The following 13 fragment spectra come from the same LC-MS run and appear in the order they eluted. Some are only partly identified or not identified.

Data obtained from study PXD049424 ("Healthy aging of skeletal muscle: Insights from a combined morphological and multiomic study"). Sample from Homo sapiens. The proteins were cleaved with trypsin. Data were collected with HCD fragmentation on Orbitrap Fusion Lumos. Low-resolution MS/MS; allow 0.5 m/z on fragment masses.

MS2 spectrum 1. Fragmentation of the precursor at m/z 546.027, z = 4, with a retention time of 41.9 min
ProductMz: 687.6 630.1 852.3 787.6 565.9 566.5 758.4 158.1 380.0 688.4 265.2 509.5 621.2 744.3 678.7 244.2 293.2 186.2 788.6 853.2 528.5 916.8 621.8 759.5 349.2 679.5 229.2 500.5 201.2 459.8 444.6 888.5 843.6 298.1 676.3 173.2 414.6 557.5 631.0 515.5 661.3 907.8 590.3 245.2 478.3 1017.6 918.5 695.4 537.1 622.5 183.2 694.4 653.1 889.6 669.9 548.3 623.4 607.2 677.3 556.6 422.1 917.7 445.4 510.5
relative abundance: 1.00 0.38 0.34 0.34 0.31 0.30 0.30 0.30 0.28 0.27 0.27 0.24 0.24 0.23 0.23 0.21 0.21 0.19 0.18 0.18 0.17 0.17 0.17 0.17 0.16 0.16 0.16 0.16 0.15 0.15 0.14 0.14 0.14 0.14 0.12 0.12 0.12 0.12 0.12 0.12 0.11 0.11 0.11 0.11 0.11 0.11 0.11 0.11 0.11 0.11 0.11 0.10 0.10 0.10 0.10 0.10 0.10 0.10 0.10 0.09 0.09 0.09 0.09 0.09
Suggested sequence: NAYEESLDQLETLKRENK at M+1 (strong, 95%)
Observed mass: 2180.079 Da (M+1 peak)
Explained peaks: 888.5 y7, 509.5 y8^2 +E, 565.9 y9^2 +L, 630.1 y10^2 +Q, 687.6 y11^2 +D, 744.3 y12^2 +L, 852.3 y14^2 +ES, 916.8 y15^2 +E, 186.2 b2 +NA, 349.2 b3 +Y, 478.3 b4 +E, 607.2 b5 +E, 694.4 b6 +S, 244.2 y2-NH3, 590.3 b5-NH3, 676.3 b6-H2O, 158.1 a2, 787.6 y6 or y13^2, 1017.6 y8 or b17^2

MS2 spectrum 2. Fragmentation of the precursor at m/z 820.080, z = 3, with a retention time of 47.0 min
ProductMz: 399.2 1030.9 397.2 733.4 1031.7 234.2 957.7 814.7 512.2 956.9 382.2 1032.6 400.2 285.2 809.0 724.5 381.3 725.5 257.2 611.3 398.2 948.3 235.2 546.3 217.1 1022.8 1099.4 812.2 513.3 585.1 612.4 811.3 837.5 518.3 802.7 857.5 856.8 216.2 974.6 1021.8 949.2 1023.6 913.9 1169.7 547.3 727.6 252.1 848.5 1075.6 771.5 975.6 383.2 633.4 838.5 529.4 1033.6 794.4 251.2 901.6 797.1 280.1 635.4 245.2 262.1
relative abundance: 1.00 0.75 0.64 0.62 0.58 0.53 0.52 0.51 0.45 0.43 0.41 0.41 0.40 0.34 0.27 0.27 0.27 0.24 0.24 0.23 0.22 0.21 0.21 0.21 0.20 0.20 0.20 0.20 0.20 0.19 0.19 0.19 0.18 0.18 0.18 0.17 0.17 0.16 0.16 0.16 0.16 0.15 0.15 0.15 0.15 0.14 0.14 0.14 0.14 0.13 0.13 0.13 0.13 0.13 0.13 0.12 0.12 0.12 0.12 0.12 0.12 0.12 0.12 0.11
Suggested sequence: FNHFSLTLN(+0.98)TNHGHILVDYSK (weak, 55%); else FNHFSLTLNTN(+0.98)HGHILVDYSK (very weak, 10%); else something else (very weak, 35%)
Too few site-determining ions to place the modification firmly.
Observed mass: 2457.218 Da
Explained peaks for the first candidate: 234.2 y2 +SK, 397.2 y3 +Y, 512.2 y4 +D, 611.3 y5 +V, 724.5 y6 +L, 837.5 y7 +I, 974.6 y8 +H, 585.1 y10^2 +HG, 956.9 y17^2, 1030.9 y18^2 +F, 1099.4 y19^2 +H, 733.4 y19^3, 262.1 b2 +FN, 399.2 b3 +H, 546.3 b4 +F, 1075.6 b9, 811.3 b14^2, 216.2 y2-H2O, 217.1 y2-NH3, 245.2 b2-NH3, 381.3 b3-H2O, 382.2 b3-NH3, 518.3 a4, 771.5 b20^3 or y20^3, 383.2 b3-NH3 isotope, 398.2 y3 isotope, 513.3 y4 isotope, 838.5 y7 isotope

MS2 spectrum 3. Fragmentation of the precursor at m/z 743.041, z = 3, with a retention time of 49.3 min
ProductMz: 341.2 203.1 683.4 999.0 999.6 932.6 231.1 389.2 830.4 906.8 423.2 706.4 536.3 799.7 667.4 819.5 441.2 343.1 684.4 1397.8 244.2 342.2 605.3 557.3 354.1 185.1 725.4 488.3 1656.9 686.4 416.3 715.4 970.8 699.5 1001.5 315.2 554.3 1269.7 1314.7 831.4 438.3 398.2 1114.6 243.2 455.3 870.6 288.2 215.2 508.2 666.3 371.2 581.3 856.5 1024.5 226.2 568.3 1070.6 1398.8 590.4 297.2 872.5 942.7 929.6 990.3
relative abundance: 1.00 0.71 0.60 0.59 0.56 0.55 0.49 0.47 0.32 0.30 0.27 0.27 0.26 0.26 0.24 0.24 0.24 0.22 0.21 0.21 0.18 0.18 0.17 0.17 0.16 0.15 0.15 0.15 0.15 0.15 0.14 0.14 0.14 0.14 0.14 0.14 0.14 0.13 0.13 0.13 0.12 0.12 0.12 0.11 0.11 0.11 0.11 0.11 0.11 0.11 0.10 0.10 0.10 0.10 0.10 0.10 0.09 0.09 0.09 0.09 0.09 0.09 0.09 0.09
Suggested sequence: TEGGATLTVKD(-18.01)DQVFPMNPPK (weak, 40%); else TEGGATLTVKDD(-18.01)QVFPMNPPK (weak, 40%); else something else (very weak, 20%)
Too few site-determining ions to place the modification firmly.
Observed mass: 2226.101 Da
Explained peaks for the first candidate: 244.2 y2 +PK, 341.2 y3 +P, 455.3 y4 +N, 683.4 y6 +PM, 929.6 y8 +VF, 1269.7 y11 +D(-18.01)DQ, 799.7 y14^2 +TVK, 906.8 y16^2 +TL, 970.8 y18^2 +GA, 999.0 y19^2 +G, 231.1 b2 +TE, 288.2 b3 +G, 416.3 b5 +GA, 226.2 y2-H2O, 438.3 y4-NH3, 568.3 y5-H2O, 990.3 y19-H2O^2, 398.2 b5-H2O, 203.1 a2, 666.3 y6-NH3 or y19^3, 699.5 y12^2 or b14^2, 830.4 y7 or b9, 1397.8 y12 or b14, 684.4 y6 isotope

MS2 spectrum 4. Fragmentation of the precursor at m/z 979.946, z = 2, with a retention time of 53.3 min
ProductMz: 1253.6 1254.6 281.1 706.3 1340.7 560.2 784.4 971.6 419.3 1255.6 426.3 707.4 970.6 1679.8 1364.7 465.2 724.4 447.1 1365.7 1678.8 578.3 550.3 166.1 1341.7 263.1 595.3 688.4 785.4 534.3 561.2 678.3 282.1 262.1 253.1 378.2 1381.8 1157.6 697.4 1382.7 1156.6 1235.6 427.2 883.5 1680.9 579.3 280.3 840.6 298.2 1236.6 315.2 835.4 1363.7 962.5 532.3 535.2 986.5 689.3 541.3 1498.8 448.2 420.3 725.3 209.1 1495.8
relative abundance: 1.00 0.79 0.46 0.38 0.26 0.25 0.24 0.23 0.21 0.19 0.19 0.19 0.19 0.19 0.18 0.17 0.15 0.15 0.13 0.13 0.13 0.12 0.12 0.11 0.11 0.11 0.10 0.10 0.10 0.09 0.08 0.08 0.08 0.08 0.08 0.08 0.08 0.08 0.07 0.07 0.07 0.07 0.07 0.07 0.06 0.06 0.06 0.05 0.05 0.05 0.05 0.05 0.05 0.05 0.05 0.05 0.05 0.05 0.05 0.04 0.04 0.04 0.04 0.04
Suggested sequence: (+27.99)-HDPSLQPWSVSYDGGSAK (strong, 90%)
Observed mass: 1957.877 Da
Explained peaks: 419.3 y5, 534.3 y6 +D, 697.4 y7 +Y, 784.4 y8 +S, 883.5 y9 +V, 970.6 y10 +S, 1156.6 y11 +W, 1253.6 y12 +P, 1381.8 y13 +Q, 1678.8 y16 +PSL, 166.1 b1 +(+27.99)-H, 281.1 b2 +D, 378.2 b3 +P, 465.2 b4 +S, 578.3 b5 +L, 706.3 b6 +Q, 1235.6 y12-H2O, 1363.7 y13-H2O, 1364.7 y13-NH3, 263.1 b2-H2O, 447.1 b4-H2O, 560.2 b5-H2O, 688.4 b6-H2O, 1157.6 b10-H2O, 253.1 a2, 550.3 a5, 678.3 a6, 420.3 y5 isotope, 561.2 b5-H2O isotope, 579.3 b5 isotope, 707.4 b6 isotope, 1254.6 y12 isotope, 1365.7 y13-NH3 isotope, 1382.7 y13 isotope

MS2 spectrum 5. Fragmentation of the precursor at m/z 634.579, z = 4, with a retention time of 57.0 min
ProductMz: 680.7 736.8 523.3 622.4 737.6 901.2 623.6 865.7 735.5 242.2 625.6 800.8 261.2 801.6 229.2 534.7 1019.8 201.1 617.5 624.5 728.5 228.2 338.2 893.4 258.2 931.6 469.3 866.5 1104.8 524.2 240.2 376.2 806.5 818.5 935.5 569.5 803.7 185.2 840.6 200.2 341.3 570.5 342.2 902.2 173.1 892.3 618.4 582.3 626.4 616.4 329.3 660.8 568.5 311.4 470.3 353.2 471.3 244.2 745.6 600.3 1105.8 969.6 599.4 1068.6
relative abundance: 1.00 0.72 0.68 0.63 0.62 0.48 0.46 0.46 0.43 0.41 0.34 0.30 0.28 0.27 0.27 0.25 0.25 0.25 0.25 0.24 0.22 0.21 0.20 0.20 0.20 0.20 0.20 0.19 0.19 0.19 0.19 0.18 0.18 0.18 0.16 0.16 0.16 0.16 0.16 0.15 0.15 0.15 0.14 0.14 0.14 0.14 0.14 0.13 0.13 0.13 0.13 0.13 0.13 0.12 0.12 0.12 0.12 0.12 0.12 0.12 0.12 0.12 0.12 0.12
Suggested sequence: no confident match
Observed mass: 2534.287 Da

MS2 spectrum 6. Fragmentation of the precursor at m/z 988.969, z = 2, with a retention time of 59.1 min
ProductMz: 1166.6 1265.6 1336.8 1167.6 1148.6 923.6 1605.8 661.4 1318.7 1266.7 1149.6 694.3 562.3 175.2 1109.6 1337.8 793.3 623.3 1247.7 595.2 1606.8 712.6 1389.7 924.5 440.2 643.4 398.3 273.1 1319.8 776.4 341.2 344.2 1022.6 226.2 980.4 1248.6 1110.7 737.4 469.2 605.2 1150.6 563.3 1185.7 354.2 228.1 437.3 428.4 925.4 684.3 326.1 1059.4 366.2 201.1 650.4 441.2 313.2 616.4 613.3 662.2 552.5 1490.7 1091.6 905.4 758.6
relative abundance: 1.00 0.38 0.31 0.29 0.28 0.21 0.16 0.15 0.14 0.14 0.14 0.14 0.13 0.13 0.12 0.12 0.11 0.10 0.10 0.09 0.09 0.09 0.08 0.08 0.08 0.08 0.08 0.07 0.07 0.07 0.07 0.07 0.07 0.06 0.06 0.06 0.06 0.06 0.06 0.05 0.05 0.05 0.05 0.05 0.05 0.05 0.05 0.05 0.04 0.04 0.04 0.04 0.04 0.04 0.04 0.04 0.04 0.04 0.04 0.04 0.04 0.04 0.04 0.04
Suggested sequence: GTGGVDT(-18.01)AAVGSVFDVSNADR (weak, 45%); else GTGGVD(-18.01)TAAVGSVFDVSNADR (weak, 40%); else GT(-18.01)GGVDTAAVGSVFDVSNADR (very weak, 5%); else something else (very weak, 10%)
Too few site-determining ions to place the modification firmly.
Observed mass: 1975.923 Da
Explained peaks for the first candidate: 175.2 y1 +R, 562.3 y5, 661.4 y6 +V, 776.4 y7 +D, 923.6 y8 +F, 1022.6 y9 +V, 1109.6 y10 +S, 1166.6 y11 +G, 1265.6 y12 +V, 1336.8 y13 +A, 1490.7 y15 +T(-18.01)A, 1605.8 y16 +D, 643.4 y6-H2O, 905.4 y8-H2O, 1091.6 y10-H2O, 1148.6 y11-H2O, 1247.7 y12-H2O, 1318.7 y13-H2O, 1389.7 y14-H2O, 354.2 b5-H2O, 469.2 b6-H2O, 623.3 b8-H2O, 694.3 b9-H2O, 793.3 b10-H2O, 613.3 a8, 684.3 a9, 563.3 y5 isotope, 662.2 y6 isotope, 924.5 y8 isotope, 1110.7 y10 isotope, 1149.6 y11-H2O isotope, 1167.6 y11 isotope, 1266.7 y12 isotope, 1319.8 y13-H2O isotope, 1337.8 y13 isotope, 1606.8 y16 isotope

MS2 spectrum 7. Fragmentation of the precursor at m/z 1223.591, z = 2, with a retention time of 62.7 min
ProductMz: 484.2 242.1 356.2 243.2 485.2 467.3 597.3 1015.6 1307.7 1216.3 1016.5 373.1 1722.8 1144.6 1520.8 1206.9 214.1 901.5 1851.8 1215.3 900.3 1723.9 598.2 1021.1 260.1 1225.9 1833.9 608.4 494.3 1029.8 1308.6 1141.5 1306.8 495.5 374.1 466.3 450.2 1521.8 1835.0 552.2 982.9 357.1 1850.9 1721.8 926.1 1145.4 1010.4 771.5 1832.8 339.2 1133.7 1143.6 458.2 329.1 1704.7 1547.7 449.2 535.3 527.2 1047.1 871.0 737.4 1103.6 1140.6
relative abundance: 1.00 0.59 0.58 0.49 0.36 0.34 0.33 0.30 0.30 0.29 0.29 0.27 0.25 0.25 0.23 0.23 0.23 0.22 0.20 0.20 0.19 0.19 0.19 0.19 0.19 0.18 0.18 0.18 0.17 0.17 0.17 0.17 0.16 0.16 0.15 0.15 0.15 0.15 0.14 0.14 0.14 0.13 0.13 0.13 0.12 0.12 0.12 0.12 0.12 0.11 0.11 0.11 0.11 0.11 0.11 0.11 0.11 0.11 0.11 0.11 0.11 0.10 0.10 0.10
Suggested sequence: (+27.99)-NVNQIQSDNVYKDEYNSFLK (strong, 90%)
Observed mass: 2445.167 Da
Explained peaks: 260.1 y2 +LK, 494.3 y4 +SF, 608.4 y5 +N, 771.5 y6 +Y, 900.3 y7 +E, 1015.6 y8 +D, 1143.6 y9 +K, 1721.8 y14, 242.1 b2 +(+27.99)-NV, 356.2 b3 +N, 484.2 b4 +Q, 597.3 b5 +I, 1140.6 b10, 1704.7 y14-NH3, 1832.8 y15-NH3, 339.2 b3-NH3, 466.3 b4-H2O, 467.3 b4-NH3, 214.1 a2, 357.1 b3 isotope, 485.2 b4 isotope

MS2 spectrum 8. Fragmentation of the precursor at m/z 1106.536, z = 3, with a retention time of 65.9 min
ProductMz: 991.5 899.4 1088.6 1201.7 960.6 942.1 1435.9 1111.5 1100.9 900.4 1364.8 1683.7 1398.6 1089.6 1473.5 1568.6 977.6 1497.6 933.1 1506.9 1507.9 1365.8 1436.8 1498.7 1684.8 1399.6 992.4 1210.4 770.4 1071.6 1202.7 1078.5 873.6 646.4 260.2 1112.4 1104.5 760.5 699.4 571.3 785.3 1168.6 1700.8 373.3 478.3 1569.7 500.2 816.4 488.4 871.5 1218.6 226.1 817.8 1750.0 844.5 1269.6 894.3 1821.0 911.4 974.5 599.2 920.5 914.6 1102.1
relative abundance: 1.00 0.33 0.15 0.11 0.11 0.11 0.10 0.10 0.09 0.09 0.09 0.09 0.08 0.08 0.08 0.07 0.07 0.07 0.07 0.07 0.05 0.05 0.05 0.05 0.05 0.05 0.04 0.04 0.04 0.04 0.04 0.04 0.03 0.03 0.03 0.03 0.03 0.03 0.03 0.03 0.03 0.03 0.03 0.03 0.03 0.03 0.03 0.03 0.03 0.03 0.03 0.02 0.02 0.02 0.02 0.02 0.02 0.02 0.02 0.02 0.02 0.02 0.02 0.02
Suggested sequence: (+27.99)-QREEQAEPDGTEVADKAAYLQSLNSADLLK (strong, 85%); else something else (very weak, 15%)
Observed mass: 3316.586 Da
Explained peaks: 260.2 y2 +LK, 373.3 y3 +L, 488.4 y4 +D, 646.4 y6 +SA, 760.5 y7 +N, 873.6 y8 +L, 960.6 y9 +S, 1088.6 y10 +Q, 1201.7 y11 +L, 1364.8 y12 +Y, 1435.9 y13 +A, 1506.9 y14 +A, 1750.0 y16 +DK, 1821.0 y17 +A, 1210.4 y23^2, 571.3 b4, 699.4 b5 +Q, 770.4 b6 +A, 899.4 b7 +E, 1111.5 b9 +PD, 1168.6 b10 +G, 1269.6 b11 +T, 1398.6 b12 +E, 1497.6 b13 +V, 1568.6 b14 +A, 1683.7 b15 +D, 942.1 b17^2 +KA, 977.6 b18^2 +A, 1071.6 y10-NH3, 933.1 b17-H2O^2, 1100.9 precursor-H2O^3, 900.4 b7 isotope, 1089.6 y10 isotope, 1112.4 b9 isotope, 1202.7 y11 isotope, 1365.8 y12 isotope, 1399.6 b12 isotope, 1436.8 y13 isotope, 1498.7 b13 isotope, 1507.9 y14 isotope, 1569.7 b14 isotope, 1684.8 b15 isotope

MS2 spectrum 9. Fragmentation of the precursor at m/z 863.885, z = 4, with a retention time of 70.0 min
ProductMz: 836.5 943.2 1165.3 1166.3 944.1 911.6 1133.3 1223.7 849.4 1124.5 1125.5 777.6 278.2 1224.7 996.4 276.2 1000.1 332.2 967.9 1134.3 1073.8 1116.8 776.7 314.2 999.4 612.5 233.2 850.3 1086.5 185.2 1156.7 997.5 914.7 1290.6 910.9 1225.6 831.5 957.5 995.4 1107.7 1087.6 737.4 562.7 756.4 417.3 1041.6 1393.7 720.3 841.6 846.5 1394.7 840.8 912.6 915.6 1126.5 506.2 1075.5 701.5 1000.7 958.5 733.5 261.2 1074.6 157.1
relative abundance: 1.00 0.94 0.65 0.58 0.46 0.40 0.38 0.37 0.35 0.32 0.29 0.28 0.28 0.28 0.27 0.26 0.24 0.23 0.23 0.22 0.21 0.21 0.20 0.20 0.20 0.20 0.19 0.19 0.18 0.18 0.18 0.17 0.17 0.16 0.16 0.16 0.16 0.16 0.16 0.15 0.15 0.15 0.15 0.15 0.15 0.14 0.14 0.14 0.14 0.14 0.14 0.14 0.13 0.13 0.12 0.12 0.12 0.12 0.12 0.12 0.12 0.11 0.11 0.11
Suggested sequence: C(+305.07)PETLFQPSFIGM(+15.99)ESAGIHETTYNSIMK (strong, 85%); else something else (very weak, 15%)
Observed mass: 3451.511 Da
Explained peaks: 278.2 y2 +MK, 957.5 y8, 1086.5 y9 +E, 1223.7 y10 +H, 612.5 y10^2, 1393.7 y12 +GI, 776.7 y14^2 +SA, 914.7 y16^2 +M(+15.99)E, 943.2 y17^2 +G, 999.4 y18^2 +I, 1116.8 y20^2 +SF, 1165.3 y21^2 +P, 506.2 b2 +C(+305.07)P, 849.4 b5 +ETL, 996.4 b6 +F, 1124.5 b7 +Q, 261.2 y2-NH3, 737.4 y6-H2O, 1107.7 y20-H2O^2, 850.3 b5 isotope, 958.5 y8 isotope, 997.5 b6 isotope, 1087.6 y9 isotope, 1224.7 y10 isotope, 1394.7 y12 isotope

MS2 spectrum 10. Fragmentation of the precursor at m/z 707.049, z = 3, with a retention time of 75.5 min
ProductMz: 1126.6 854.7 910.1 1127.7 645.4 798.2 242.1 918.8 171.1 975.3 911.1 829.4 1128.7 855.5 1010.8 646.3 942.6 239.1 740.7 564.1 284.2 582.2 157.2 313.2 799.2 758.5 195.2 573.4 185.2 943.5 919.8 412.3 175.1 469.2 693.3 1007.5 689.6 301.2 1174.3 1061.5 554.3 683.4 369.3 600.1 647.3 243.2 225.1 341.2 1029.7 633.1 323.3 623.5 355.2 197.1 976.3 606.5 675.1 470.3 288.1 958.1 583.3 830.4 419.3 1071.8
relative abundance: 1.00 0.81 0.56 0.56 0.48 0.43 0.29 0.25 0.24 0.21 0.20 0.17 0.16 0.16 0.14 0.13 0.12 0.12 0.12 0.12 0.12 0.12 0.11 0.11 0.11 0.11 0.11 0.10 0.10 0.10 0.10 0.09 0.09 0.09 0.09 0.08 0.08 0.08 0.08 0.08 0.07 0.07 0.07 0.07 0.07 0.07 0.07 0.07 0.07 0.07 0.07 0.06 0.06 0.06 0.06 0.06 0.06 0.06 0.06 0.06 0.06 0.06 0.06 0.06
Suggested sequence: VAIQLN(+0.98)DTHPSLAIPELMR (strong, 85%); else something else (very weak, 15%)
Observed mass: 2118.125 Da
Explained peaks: 175.1 y1 +R, 419.3 y3 +LM, 645.4 y5 +PE, 323.3 y5^2, 758.5 y6 +I, 829.4 y7 +A, 942.6 y8 +L, 1029.7 y9 +S, 1126.6 y10 +P, 564.1 y10^2, 740.7 y13^2 +DTH, 798.2 y14^2 +N(+0.98), 854.7 y15^2 +L, 918.8 y16^2 +Q, 975.3 y17^2 +I, 1010.8 y18^2 +A, 171.1 b2 +VA, 284.2 b3 +I, 412.3 b4 +Q, 157.2 y1-H2O, 288.1 y2-H2O, 646.3 y5 isotope, 830.4 y7 isotope, 1127.7 y10 isotope

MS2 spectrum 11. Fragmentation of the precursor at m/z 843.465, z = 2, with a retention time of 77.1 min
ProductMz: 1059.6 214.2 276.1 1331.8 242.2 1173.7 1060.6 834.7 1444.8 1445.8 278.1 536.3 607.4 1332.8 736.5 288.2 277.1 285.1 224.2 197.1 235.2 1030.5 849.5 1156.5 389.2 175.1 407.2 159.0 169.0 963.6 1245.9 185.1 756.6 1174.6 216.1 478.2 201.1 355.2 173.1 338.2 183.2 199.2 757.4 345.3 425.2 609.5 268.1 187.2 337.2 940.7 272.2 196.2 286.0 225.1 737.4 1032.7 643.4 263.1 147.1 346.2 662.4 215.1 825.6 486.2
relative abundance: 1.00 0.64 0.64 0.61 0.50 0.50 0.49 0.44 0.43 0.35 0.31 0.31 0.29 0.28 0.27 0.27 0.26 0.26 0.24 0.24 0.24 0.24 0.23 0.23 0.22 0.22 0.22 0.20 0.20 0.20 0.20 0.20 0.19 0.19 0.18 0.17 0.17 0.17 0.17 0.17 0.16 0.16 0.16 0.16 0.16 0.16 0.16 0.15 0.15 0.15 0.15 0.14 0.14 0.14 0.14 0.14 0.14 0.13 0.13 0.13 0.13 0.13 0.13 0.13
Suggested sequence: QIISANPLLEAFGNAK (very strong, 99%)
Observed mass: 1684.915 Da | Termini: one end was not made by the enzyme
Explained peaks: 147.1 y1 +K, 389.2 y4 +GNA, 536.3 y5 +F, 607.4 y6 +A, 736.5 y7 +E, 849.5 y8 +L, 1059.6 y10 +PL, 1173.7 y11 +N, 1331.8 y13 +SA, 1444.8 y14 +I, 242.2 b2 +QI, 355.2 b3 +I, 201.1 y2-NH3, 224.2 b2-H2O, 337.2 b3-H2O, 338.2 b3-NH3, 609.5 b6-H2O, 214.2 a2, 425.2 b4-NH3 or y8^2, 834.7 precursor-H2O^2, 737.4 y7 isotope, 1060.6 y10 isotope, 1174.6 y11 isotope, 1332.8 y13 isotope, 1445.8 y14 isotope

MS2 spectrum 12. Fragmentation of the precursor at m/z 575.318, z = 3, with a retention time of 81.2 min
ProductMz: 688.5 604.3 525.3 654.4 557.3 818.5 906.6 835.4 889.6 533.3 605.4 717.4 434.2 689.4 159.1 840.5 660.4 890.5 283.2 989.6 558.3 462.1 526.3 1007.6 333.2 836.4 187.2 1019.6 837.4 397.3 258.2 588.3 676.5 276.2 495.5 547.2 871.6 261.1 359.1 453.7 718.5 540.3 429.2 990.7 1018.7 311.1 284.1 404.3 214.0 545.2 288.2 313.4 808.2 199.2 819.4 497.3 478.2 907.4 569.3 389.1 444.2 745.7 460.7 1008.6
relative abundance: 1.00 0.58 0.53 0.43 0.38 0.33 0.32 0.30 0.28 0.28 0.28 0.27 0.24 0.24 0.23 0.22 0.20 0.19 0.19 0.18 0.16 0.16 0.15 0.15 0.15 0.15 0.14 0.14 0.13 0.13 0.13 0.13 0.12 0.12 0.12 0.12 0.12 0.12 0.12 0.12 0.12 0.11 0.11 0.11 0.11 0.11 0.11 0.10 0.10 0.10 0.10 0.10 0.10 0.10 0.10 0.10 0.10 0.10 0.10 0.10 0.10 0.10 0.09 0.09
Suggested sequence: (+27.99)-RVIQYFATIAVTGEK (strong, 85%); else something else (very weak, 15%)
Observed mass: 1722.932 Da
Explained peaks: 276.2 y2 +EK, 333.2 y3 +G, 434.2 y4 +T, 533.3 y5 +V, 604.3 y6 +A, 717.4 y7 +I, 818.5 y8 +T, 889.6 y9 +A, 397.3 b3 +(+27.99)-RVI, 199.2 b3^2, 525.3 b4 +Q, 688.5 b5 +Y, 835.4 b6 +F, 906.6 b7 +A, 1007.6 b8 +T, 258.2 y2-H2O, 1019.6 y10-NH3, 989.6 b8-H2O, 495.5 b8-H2O^2, 526.3 b4 isotope, 605.4 y6 isotope, 689.4 b5 isotope, 718.5 y7 isotope, 819.4 y8 isotope, 836.4 b6 isotope, 890.5 y9 isotope, 907.4 b7 isotope, 990.7 b8-H2O isotope, 1008.6 b8 isotope

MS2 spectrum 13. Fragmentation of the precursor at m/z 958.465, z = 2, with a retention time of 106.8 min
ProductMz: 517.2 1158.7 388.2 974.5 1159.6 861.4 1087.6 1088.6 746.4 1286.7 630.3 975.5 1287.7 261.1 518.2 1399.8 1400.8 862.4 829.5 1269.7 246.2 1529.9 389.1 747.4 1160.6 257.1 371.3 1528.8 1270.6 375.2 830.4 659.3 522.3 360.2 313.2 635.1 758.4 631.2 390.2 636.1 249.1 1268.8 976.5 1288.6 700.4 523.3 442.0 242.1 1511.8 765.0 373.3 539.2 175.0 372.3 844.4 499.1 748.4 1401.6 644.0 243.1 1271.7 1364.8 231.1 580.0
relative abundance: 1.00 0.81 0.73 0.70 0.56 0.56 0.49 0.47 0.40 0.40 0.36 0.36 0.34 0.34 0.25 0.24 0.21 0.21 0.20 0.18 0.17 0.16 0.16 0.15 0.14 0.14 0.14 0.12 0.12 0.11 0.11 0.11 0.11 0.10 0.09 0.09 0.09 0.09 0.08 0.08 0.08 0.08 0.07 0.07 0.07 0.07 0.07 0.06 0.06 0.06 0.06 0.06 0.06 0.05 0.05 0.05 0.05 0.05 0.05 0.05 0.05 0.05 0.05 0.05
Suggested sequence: (+27.99)-DLMELQALIDSHFEAR (strong, 90%)
Observed mass: 1914.915 Da
Explained peaks: 175.0 y1 +R, 246.2 y2 +A, 375.2 y3 +E, 522.3 y4 +F, 659.3 y5 +H, 746.4 y6 +S, 861.4 y7 +D, 974.5 y8 +I, 1087.6 y9 +L, 1158.7 y10 +A, 580.0 y10^2, 1286.7 y11 +Q, 644.0 y11^2, 1399.8 y12 +L, 700.4 y12^2, 1528.8 y13 +E, 765.0 y13^2, 257.1 b2 +(+27.99)-DL, 388.2 b3 +M, 517.2 b4 +E, 630.3 b5 +L, 758.4 b6 +Q, 829.5 b7 +A, 844.4 y7-NH3, 1268.8 y11-H2O, 1269.7 y11-NH3, 635.1 y11-H2O^2, 1511.8 y13-NH3, 499.1 b4-H2O, 360.2 a3, 389.1 b3 isotope, 518.2 b4 isotope, 631.2 b5 isotope, 747.4 y6 isotope, 830.4 b7 isotope, 862.4 y7 isotope, 975.5 y8 isotope, 1159.6 y10 isotope, 1270.6 y11-NH3 isotope, 1287.7 y11 isotope, 1400.8 y12 isotope